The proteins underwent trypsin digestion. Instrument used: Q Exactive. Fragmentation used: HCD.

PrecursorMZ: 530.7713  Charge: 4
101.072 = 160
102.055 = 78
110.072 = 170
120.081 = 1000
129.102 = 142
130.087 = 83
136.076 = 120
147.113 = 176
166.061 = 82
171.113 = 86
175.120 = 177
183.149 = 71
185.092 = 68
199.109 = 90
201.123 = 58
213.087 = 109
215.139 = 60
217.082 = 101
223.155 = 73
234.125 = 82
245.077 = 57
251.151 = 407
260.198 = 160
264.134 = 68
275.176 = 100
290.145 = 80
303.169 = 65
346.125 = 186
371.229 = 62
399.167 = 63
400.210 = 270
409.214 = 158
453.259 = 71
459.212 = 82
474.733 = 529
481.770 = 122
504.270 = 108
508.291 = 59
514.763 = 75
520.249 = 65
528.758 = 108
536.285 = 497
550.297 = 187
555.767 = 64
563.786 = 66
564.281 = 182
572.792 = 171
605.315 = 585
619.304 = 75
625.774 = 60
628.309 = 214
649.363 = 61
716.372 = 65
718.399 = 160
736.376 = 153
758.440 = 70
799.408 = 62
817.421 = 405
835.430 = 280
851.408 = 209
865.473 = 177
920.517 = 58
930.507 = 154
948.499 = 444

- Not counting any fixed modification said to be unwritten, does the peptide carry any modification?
  No, none.

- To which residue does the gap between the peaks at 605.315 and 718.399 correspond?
  Observed difference: 113.084. Matching residue: leucine or isoleucine (L/I). Residue mass: 113.084.

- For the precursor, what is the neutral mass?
  2119.056 Da, found by subtracting 1.00728 from the m/z and multiplying the difference by 4.

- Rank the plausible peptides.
  #1 GLHTEGDKAFAQFLTDEIK | 0.99

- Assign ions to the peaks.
  y1 147.113
y2 260.198
y4 504.270
y5 605.315
y6 718.399
y7 865.473
b2 171.113
b10²⁺ 528.758
b11²⁺ 564.281
b12²⁺ 628.309
y1-H2O 129.102
y1-NH3 130.087
y3-H2O 371.229
b5-H2O 520.249
b11-NH3²⁺ 555.767
b12-H2O²⁺ 619.304
int TDE 346.125
int LTDE 459.212
immonium Q 101.072
immonium E 102.055
immonium H 110.072
immonium F 120.081

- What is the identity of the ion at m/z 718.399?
  The signal at m/z 718.399 corresponds to y6, namely the last 6 residues (LTDEIK), charge 1+.

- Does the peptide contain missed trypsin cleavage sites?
  Yes, 1; the enzyme did not cut after K8.